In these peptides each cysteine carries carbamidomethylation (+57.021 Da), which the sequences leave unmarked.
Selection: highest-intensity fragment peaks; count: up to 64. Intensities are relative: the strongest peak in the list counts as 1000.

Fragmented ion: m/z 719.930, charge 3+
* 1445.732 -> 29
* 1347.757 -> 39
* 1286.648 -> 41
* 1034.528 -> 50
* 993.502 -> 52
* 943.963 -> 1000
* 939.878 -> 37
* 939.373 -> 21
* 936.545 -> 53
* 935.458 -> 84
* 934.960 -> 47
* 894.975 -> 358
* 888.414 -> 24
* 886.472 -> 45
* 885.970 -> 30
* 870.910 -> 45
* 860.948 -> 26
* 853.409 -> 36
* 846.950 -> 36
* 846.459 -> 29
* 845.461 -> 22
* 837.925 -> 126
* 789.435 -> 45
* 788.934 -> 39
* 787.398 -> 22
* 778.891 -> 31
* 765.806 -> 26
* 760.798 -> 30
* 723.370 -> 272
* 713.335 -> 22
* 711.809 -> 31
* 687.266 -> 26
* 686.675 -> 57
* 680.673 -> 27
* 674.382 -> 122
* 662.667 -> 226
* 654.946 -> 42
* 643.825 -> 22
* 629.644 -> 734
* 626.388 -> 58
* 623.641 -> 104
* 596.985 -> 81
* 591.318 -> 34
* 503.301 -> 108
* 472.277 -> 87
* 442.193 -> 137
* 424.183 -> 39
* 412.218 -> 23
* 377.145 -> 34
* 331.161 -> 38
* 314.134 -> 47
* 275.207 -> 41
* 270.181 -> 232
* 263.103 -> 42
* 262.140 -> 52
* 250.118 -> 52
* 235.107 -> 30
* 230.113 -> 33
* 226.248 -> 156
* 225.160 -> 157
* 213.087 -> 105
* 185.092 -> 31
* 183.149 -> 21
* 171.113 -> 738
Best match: FDNYGPNS[+79.9663]ES[+79.9663]DGDQPIDK
Reliability: good, 85%
Modifications: phosphorylation on S8 and phosphorylation on S10 | Share of listed intensity explained: 5% | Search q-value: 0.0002 | Precursor neutral mass: 2156.768 Da
Peak labels:
  235.11 a2
  262.14 y2
  263.10 b2
  377.15 b3
  472.28 y4
  687.27 parent-H3PO4^3
  760.80 y14-H3PO4^2

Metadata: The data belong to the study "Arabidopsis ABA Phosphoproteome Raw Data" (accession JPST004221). Species: Arabidopsis thaliana. Sample conditions: strain: Col-0; genotype: wild type; material: root; treatment: abscisic acid (ABA); dose: 50 µM; time: 0 min; extract: phosphopeptide enrichment (HAMMOC). Digestion protease: trypsin. The mass spectrometer used was Q Exactive, with HCD as the fragmentation method.